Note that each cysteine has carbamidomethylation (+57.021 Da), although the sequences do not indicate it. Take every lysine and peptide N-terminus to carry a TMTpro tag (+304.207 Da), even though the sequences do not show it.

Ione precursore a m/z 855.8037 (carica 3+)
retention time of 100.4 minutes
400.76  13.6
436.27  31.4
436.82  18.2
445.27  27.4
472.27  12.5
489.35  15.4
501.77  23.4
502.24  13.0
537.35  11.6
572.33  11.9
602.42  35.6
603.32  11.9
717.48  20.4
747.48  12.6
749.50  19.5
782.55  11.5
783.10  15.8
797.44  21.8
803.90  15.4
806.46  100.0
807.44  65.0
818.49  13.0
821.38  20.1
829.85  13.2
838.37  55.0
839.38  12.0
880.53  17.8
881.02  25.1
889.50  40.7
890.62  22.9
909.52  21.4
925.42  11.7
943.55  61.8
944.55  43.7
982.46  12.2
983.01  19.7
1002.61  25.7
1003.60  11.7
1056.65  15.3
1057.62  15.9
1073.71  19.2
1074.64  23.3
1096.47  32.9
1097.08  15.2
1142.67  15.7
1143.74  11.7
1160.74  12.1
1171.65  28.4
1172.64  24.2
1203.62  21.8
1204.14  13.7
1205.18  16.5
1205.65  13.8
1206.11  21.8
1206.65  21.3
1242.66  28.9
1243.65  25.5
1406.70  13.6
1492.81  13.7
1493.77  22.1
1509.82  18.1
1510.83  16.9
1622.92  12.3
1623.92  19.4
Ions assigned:
m/z 472.27: y9^2+ or b2-NH3
m/z 489.35: b2
m/z 602.42: y6 or b3
m/z 717.48: b4
m/z 749.50: y7
m/z 782.55: y15^2+
m/z 806.46: y8
m/z 807.44: y8 isotope
m/z 818.49: b5
m/z 880.53: b14^2+
m/z 889.50: b6
m/z 890.62: b6 isotope
m/z 925.42: y18^2+ or y9-H2O
m/z 943.55: y9
m/z 944.55: y9 isotope
m/z 982.46: y19^2+ or b16^2+
m/z 1002.61: b7
m/z 1003.60: b7 isotope
m/z 1056.65: y10
m/z 1073.71: b8
m/z 1074.64: y21^2+
m/z 1096.47: b19^2+
m/z 1142.67: b9-H2O
m/z 1143.74: b9-H2O isotope
m/z 1160.74: b9
m/z 1171.65: y11
m/z 1172.64: y11 isotope
m/z 1242.66: y12
m/z 1243.65: y12 isotope
m/z 1492.81: y14
m/z 1509.82: b12
m/z 1510.83: b12 isotope
m/z 1622.92: b13
Peptide: LAIDTALASYADLHGFGAVSLR - 0.99
Calculated monoisotopic mass: 2564.3923 Da; Precursor error: -1.2 ppm; Explained intensity: 59%; Backbone bonds with an ion: 15 of 21; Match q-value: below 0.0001; Measured neutral mass: 2564.389 Da; Order not shown by the fragments: I3-D4, F16-V19, S20-R22

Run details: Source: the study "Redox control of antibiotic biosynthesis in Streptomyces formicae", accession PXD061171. This one is from Streptomyces formicae. Proteins were digested with trypsin. Precursors were fragmented using CID; instrument: Orbitrap Eclipse. Fragment masses are of low resolution, good to about 0.5 m/z.